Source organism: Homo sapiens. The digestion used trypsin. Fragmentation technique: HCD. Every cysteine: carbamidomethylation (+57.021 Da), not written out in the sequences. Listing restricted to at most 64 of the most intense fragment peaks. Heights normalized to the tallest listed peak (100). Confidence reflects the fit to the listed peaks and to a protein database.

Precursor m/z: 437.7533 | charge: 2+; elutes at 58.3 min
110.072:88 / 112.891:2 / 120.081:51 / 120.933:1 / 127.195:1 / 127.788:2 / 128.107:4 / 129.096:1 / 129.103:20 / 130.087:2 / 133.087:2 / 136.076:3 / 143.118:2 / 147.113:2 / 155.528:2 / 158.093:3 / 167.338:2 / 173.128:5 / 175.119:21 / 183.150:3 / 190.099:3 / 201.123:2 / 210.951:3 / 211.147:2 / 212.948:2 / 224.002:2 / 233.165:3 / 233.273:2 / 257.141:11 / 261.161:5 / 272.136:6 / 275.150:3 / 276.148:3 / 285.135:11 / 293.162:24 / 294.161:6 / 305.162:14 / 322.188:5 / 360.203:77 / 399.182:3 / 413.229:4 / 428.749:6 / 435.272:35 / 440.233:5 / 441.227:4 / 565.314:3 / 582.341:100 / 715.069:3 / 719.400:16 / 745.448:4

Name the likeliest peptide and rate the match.
(+42.01)-LHFIFR (99%)

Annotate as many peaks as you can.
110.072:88 imm H / 112.891:2 unassigned / 120.081:51 imm F / 120.933:1 unassigned / 127.195:1 unassigned / 127.788:2 unassigned / 128.107:4 a1 / 129.096:1 unassigned / 129.103:20 unassigned / 130.087:2 unassigned / 133.087:2 unassigned / 136.076:3 unassigned / 143.118:2 unassigned / 147.113:2 unassigned / 155.528:2 unassigned / 158.093:3 y1-NH3 / 167.338:2 unassigned / 173.128:5 unassigned / 175.119:21 y1 / 183.150:3 unassigned / 190.099:3 unassigned / 201.123:2 unassigned / 210.951:3 unassigned / 211.147:2 unassigned / 212.948:2 unassigned / 224.002:2 unassigned / 233.165:3 int. FI-CO / 233.273:2 unassigned / 257.141:11 int. HF-CO / 261.161:5 int. FI / 272.136:6 unassigned / 275.150:3 b2-H2O / 276.148:3 unassigned / 285.135:11 int. HF / 293.162:24 b2 / 294.161:6 unassigned / 305.162:14 y2-NH3 / 322.188:5 y2 / 360.203:77 y5^2 / 399.182:3 unassigned / 413.229:4 unassigned / 428.749:6 parent-H2O^2 / 435.272:35 y3 / 440.233:5 b3 / 441.227:4 unassigned / 565.314:3 y4-NH3 / 582.341:100 y4 / 715.069:3 unassigned / 719.400:16 y5 / 745.448:4 unassigned